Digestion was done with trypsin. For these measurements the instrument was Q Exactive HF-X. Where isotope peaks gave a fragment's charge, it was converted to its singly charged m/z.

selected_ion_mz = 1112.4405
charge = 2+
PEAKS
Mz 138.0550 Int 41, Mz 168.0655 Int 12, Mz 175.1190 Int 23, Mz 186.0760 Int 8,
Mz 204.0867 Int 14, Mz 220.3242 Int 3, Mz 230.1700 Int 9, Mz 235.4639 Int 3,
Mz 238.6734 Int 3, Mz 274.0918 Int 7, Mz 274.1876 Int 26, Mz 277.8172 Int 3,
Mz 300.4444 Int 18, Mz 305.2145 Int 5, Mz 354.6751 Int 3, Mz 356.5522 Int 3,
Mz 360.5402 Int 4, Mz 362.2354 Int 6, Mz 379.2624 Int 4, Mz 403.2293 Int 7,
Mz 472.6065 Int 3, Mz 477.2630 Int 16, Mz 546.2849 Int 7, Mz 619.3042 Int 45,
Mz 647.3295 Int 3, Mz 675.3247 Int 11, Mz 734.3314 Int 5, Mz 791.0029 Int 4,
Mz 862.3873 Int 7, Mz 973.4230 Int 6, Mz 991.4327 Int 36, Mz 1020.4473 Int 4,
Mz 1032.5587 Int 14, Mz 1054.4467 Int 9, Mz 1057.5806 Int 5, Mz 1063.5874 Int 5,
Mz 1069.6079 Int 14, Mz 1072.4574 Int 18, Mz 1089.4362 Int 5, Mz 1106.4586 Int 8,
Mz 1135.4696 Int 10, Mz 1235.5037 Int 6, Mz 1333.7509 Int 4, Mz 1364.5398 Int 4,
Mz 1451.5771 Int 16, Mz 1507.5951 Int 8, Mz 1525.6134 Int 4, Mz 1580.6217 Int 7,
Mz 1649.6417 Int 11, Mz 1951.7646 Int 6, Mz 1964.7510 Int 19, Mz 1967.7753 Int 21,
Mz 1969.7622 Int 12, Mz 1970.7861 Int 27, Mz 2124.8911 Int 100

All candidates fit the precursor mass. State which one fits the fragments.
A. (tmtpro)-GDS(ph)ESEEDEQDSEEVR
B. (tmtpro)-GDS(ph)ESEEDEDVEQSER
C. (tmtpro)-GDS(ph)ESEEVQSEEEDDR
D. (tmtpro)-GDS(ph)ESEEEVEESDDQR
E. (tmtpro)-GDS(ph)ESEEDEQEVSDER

A.

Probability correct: 99%
Peak annotations: 175.1190 [y1], 274.1876 [y2], 403.2293 [y3], 619.3042 [y5], 734.3314 [y6], 862.3873 [y7], 991.4327 [y8], 1106.4586 [y9], 1235.5037 [y10], 1364.5398 [y11], 1451.5771 [y12], 1580.6217 [y13], 362.2354 [b1], 477.2630 [b2], 973.4230 [y8-18], 1089.4362 [y9-17], 1649.6417 [y14-98], 546.2849 [b3-98], 675.3247 [b4-98], 1020.4473 [b7-98], 1135.4696 [b8-98], 1507.5951 [b11-98], 305.2145 [cleaved tag]